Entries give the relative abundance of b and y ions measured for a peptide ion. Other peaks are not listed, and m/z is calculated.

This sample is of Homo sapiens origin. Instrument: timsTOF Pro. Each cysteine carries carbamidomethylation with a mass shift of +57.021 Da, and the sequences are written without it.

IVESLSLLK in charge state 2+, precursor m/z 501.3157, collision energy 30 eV
373.281 (0.92) (y3)
460.313 (1.00) (y4)
660.429 (0.72) (y6)
789.472 (0.81) (y7)
888.540 (0.27) (y8)

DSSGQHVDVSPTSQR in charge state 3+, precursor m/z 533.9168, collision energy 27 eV
294.659 (0.32) (y5^2)
390.210 (0.37) (y3)
491.257 (0.03) (y4)
563.286 (0.36) (y10^2)
588.310 (0.40) (y5)
612.237 (0.30) (b6)
655.826 (0.33) (y12^2)
675.342 (0.15) (y6)
699.342 (1.00) (y13^2)
713.316 (0.16) (b14^2)
774.410 (0.18) (y7)
826.333 (0.09) (b8)
889.437 (0.03) (y8)
925.401 (0.24) (b9)
988.506 (0.03) (y9)
1012.433 (0.22) (b10)

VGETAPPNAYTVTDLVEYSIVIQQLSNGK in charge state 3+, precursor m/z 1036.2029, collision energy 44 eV
458.225 (1.00) (b5)
555.277 (0.60) (b6)
652.330 (0.97) (b7)
766.373 (0.66) (b8)
837.410 (0.68) (b9)
986.563 (0.43) (y9)
1000.473 (0.61) (b10)
1200.589 (0.68) (b12)

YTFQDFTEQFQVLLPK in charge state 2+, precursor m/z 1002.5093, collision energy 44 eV
244.166 (0.73) (y2)
357.250 (0.62) (y3)
470.334 (1.00) (y4)
540.245 (0.26) (b4)
569.402 (0.46) (y5)
655.272 (0.34) (b5)
697.461 (0.48) (y6)
802.341 (0.47) (b6)
844.529 (0.25) (y7)
903.388 (0.35) (b7)
972.588 (0.38) (y8)
1032.431 (0.36) (b8)
1101.630 (0.16) (y9)
1160.490 (0.12) (b9)
1202.678 (0.43) (y10)
1307.558 (0.59) (b10)
1464.773 (0.44) (y12)

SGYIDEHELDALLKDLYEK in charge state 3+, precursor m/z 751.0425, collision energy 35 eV
308.124 (0.83) (b3)
439.219 (0.19) (y3)
536.235 (0.42) (b5)
546.819 (0.81) (y9^2)
552.303 (0.33) (y4)
580.249 (0.72) (b10^2)
615.767 (0.67) (b11^2)
660.874 (0.73) (y11^2)
667.330 (0.38) (y5)
725.395 (0.44) (y12^2)
793.925 (0.89) (y13^2)
795.425 (0.42) (y6)
850.412 (0.52) (b15^2)
858.446 (0.31) (y14^2)
906.954 (0.36) (b16^2)
908.509 (0.47) (y7)
915.960 (0.72) (y15^2)
931.379 (1.00) (b8)
972.502 (0.76) (y16^2)
1021.593 (0.29) (y8)
1053.007 (0.58) (b18^2)
1054.033 (0.35) (y17^2)
1082.544 (0.31) (y18^2)
1092.630 (0.23) (y9)
1159.490 (0.42) (b10)
1207.657 (0.50) (y10)
1230.527 (0.50) (b11)
1343.611 (0.46) (b12)
1456.695 (0.27) (b13)

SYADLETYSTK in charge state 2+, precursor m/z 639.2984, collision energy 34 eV
251.103 (0.56) (b2)
335.193 (1.00) (y3)
437.167 (0.43) (b4)
498.256 (0.73) (y4)
599.304 (0.47) (y5)
728.346 (0.29) (y6)
841.430 (0.36) (y7)
956.457 (0.62) (y8)
1027.494 (0.50) (y9)

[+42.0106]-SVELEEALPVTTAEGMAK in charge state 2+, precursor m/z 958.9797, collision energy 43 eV
358.161 (0.42) (b3)
406.212 (0.55) (y4)
471.245 (0.50) (b4)
535.254 (0.36) (y5)
600.288 (0.44) (b5)
606.292 (0.29) (y6)
707.339 (0.46) (y7)
729.330 (0.35) (b6)
800.367 (0.93) (b7)
907.455 (0.35) (y9)
913.451 (0.23) (b8)
1004.508 (1.00) (y10)
1117.592 (0.56) (y11)
1188.629 (0.16) (y12)
1210.620 (0.04) (b11)
1317.672 (0.11) (y13)
1446.714 (0.18) (y14)

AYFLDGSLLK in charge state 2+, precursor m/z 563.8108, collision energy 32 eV
260.197 (0.82) (y2)
373.281 (0.52) (y3)
517.334 (0.48) (y5)
632.361 (1.00) (y6)
745.445 (0.66) (y7)
892.514 (0.38) (y8)